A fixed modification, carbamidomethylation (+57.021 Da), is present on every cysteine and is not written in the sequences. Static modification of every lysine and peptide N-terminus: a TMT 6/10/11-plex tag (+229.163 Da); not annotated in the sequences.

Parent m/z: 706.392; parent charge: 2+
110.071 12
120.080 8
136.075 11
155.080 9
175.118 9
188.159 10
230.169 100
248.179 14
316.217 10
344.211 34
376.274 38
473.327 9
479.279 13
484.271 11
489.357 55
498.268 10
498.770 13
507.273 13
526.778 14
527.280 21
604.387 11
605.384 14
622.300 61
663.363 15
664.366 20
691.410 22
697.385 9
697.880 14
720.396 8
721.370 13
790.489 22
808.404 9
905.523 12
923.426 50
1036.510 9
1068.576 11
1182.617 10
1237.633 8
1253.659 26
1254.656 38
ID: NYDVSDLK
Confidence: firm
Next best: n/a
Formula: C57[13C]8H104N12[15N]2O20; Calculated monoisotopic mass: 1410.7760 Da; Bonds covered: 7 of 7; Measured neutral mass: 1410.769 Da; Order not fixed by the main ion series: none
Ions assigned: 230.169 -> tag ion; 622.300 -> b3; 489.357 -> y2; 923.426 -> b6; 376.274 -> y1; 344.211 -> b1; 691.410 -> y4; 790.489 -> y5; 697.880 -> precursor-NH3++; 507.273 -> b2; 479.279 -> a2; 721.370 -> b4; 905.523 -> y6; 604.387 -> y3; 1068.576 -> y7; 136.075 -> Y immonium; 316.217 -> a1; 1036.510 -> b7; 808.404 -> b5; 697.385 -> precursor-H2O++

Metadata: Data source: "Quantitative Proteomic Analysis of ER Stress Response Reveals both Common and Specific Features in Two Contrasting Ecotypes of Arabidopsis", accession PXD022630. organism=Arabidopsis thaliana. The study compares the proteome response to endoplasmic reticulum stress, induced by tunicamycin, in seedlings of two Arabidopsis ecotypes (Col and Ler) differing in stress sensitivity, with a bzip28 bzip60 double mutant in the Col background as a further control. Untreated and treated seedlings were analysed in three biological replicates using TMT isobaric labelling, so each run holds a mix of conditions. Recorded for this sample: material: whole seedlings. Cleavage enzyme: trypsin. Instrument and fragmentation method: Q Exactive, HCD.